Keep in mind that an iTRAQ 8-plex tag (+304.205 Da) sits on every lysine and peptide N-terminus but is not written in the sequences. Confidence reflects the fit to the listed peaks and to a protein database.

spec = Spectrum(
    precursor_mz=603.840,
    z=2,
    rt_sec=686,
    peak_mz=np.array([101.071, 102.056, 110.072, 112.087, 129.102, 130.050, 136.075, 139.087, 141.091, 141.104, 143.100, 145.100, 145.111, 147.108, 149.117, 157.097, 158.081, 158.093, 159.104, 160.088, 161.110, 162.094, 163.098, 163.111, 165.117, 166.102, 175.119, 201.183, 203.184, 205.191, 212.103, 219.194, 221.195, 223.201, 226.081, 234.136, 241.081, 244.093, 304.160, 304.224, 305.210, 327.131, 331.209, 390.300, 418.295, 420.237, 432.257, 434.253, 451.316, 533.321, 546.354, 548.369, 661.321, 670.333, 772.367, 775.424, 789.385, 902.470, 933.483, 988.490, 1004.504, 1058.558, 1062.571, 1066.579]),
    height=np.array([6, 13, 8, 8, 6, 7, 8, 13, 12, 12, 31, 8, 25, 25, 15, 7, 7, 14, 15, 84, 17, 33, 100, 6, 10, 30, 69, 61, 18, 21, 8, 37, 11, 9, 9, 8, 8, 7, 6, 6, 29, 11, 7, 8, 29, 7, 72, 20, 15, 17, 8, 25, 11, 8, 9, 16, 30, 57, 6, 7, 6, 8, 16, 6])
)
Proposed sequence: IQNDTGVR (secure)
Mods: only the fixed ones
Formula: C43[13C]7H87N16[15N]O17
Calculated mass: 1205.6671 Da
Intensity explained: 26%
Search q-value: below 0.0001
Observed mass: 1205.665 Da
Order not fixed by the main ion series: N3-D4
Ions assigned:
175.119 → y1
331.209 → y3
432.257 → y4
661.321 → y6
789.385 → y7
418.295 → b1
546.354 → b2
775.424 → b4
933.483 → b6
158.093 → y1-NH3
390.300 → a1
101.071 → Q immonium
112.087 → R-NH3 immonium
305.210 → tag ion

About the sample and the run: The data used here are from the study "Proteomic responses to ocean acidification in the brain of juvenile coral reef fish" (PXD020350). Organism: Acanthochromis polyacanthus. The sample: material: whole brain; time: juvenile, 5 weeks old; extract: protein, tryptic peptides, SCX fractionated; mixed channels: control and elevated CO2 (short-term, long-term, inter-generational) for sensitive and tolerant parental phenotypes. The sample was digested using trypsin. The spectra were recorded on Q Exactive HF.